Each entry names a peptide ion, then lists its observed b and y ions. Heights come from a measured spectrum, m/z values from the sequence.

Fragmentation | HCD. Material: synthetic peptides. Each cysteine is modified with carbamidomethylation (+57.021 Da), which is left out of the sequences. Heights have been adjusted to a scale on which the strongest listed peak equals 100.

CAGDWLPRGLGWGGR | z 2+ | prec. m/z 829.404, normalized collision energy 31
175.119	16 = y1
232.075	4 = b2
404.123	8 = b4
475.241	1 = y4
478.265	7 = y9^2
532.263	1 = y5
534.807	5 = y10^2
590.203	4 = b5
627.846	100 = y11^2
645.347	1 = y6
685.360	2 = y12^2
702.368	6 = y7
703.287	4 = b6
955.522	1 = y9
956.441	2 = b8
1126.546	2 = b10
1183.568	2 = b11

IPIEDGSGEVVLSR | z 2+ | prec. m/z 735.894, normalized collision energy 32
175.119	12 = y1
211.144	86 = b2
262.151	9 = y2
324.228	10 = b3
375.235	11 = y3
453.271	15 = b4
474.303	10 = y4
509.762	2 = y10^2
568.298	10 = b5
573.372	11 = y5
574.283	8 = y11^2
625.319	1 = b6
630.825	4 = y12^2
679.352	91 = y13^2
702.414	3 = y6
759.436	11 = y7
846.468	13 = y8
903.489	64 = y9
1018.516	81 = y10
1096.552	1 = b11
1147.559	100 = y11
1260.643	39 = y12
1357.696	8 = y13

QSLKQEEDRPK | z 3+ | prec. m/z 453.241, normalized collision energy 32
147.113	50 = y1
200.637	12 = y3^2
244.166	32 = y2
258.150	14 = y4^2
400.267	41 = y3
451.222	16 = y7^2
515.294	100 = y4
571.812	17 = y9^2
606.304	19 = b10^2
615.328	32 = y10^2
644.336	75 = y5
773.379	64 = y6
901.437	49 = y7
1029.532	14 = y8

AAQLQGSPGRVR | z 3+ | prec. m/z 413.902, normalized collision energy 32
143.081	18 = b2
175.119	19 = y1
271.140	14 = b3
274.187	3 = y2
292.685	11 = y5^2
336.201	2 = y6^2
364.712	47 = y7^2
428.741	69 = y8^2
485.283	100 = y9^2
549.312	59 = y10^2
584.363	4 = y5
584.831	13 = y11^2
728.416	4 = y7
856.475	2 = y8

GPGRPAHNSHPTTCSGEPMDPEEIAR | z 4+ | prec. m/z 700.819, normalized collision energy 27
175.119	3 = y1
357.693	17 = y6^2
415.206	6 = y7^2
529.253	66 = y9^2
581.925	9 = b17^3
614.276	5 = b18^3
617.325	5 = y5
696.299	4 = b20^3
714.378	38 = y6
735.836	3 = b14^2
779.339	6 = y21^3
779.352	6 = b15^2
807.863	29 = b16^2
829.405	19 = y7
872.384	100 = b17^2
960.445	8 = y8
986.431	7 = b19^2
1011.487	6 = b10
1043.945	15 = b20^2
1057.498	27 = y9

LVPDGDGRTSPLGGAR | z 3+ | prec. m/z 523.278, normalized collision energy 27
175.119	1 = y1
213.160	11 = b2
285.672	1 = y6^2
303.178	1 = y3
360.199	1 = y4
473.283	1 = y5
486.273	7 = y10^2
543.786	1 = y11^2
570.336	1 = y6
572.297	14 = y12^2
597.288	1 = b6
629.810	12 = y13^2
657.368	1 = y7
678.337	100 = y14^2
727.871	1 = y15^2
758.416	1 = y8

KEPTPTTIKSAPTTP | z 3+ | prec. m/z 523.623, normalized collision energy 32
116.071	100 = y1
217.118	11 = y2
258.145	7 = b2
355.198	1 = b3
415.219	1 = y4
456.245	11 = b4
542.306	1 = b10^2
577.824	6 = b11^2
626.351	1 = b12^2
654.346	2 = b6
676.875	3 = b13^2
701.383	1 = y7
727.398	4 = b14^2
755.393	3 = b7
868.477	5 = b8
996.572	1 = b9
1154.642	2 = b11

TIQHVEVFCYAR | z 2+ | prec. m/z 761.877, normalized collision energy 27
175.119	7 = y1
215.139	13 = b2
246.156	2 = y2
343.198	16 = b3
409.219	5 = y3
480.257	34 = b4
569.250	11 = y4
579.325	40 = b5
590.782	66 = y9^2
654.811	54 = y10^2
708.367	13 = b6
711.353	9 = y11^2
716.318	31 = y5
807.436	13 = b7
815.387	25 = y6
944.429	100 = y7
954.504	5 = b8
1043.498	72 = y8
1114.535	2 = b9
1180.557	47 = y9
1308.615	16 = y10

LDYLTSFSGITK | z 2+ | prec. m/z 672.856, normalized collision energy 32
147.113	48 = y1
229.118	43 = b2
248.160	18 = y2
392.182	44 = b3
418.266	11 = y4
505.298	25 = y5
652.366	22 = y6
739.398	47 = y7
840.446	100 = y8
953.530	36 = y9
1116.594	21 = y10
1231.620	11 = y11

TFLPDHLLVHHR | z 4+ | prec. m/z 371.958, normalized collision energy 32
156.593	7 = y2^2
175.119	58 = y1
225.122	21 = y3^2
249.123	16 = b2
274.656	9 = y4^2
304.516	10 = y7^3
312.178	53 = y2
331.198	4 = y5^2
342.858	1 = y8^3
375.209	29 = y9^3
387.740	10 = y6^2
412.904	1 = y10^3
449.237	69 = y3
456.270	59 = y7^2
513.783	27 = y8^2
548.305	68 = y4
562.310	31 = y9^2
618.852	1 = y10^2
661.389	100 = y5
774.473	60 = y6
911.532	7 = y7
1026.559	4 = y8

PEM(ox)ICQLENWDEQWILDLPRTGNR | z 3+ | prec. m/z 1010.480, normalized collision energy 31
175.119	19 = y1
227.103	100 = b2
346.183	7 = y3
350.696	11 = y6^2
374.138	50 = b3
407.238	67 = y7^2
447.231	7 = y4
464.752	11 = y8^2
487.222	12 = b4
521.294	15 = y9^2
577.836	12 = y10^2
647.253	4 = b5
670.875	9 = y11^2
700.385	8 = y6
734.905	10 = y12^2
799.426	37 = y13^2
813.469	77 = y7
856.939	14 = y14^2
928.496	7 = y8
949.979	19 = y15^2
1007.000	23 = y16^2
1071.522	24 = y17^2
1128.064	28 = y18^2
1192.093	22 = y19^2
1272.108	54 = y20^2
1328.651	21 = y21^2
1371.139	8 = b22^2
1402.168	10 = y22^2
1466.689	4 = y23^2
1597.844	4 = y13

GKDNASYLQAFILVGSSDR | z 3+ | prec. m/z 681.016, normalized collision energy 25
175.119	4 = y1
186.124	3 = b2
290.146	2 = y2
301.151	1 = b3
310.654	2 = y6^2
367.196	3 = y7^2
377.178	6 = y3
415.194	1 = b4
423.738	1 = y8^2
425.209	1 = b8^2
464.210	20 = y4
486.231	3 = b5
489.238	3 = b9^2
497.272	1 = y9^2
521.231	100 = y5
524.757	8 = b10^2
573.263	3 = b6
598.291	10 = b11^2
620.300	64 = y6
654.833	14 = b12^2
711.375	9 = b13^2
733.384	56 = y7
736.326	6 = b7
760.909	3 = b14^2
789.420	1 = b15^2
846.468	23 = y8
849.410	8 = b8
977.469	6 = b9
993.536	11 = y9
1048.506	14 = b10
1064.573	6 = y10
1192.632	1 = y11
1195.574	14 = b11
1308.658	10 = b12
1421.742	2 = b13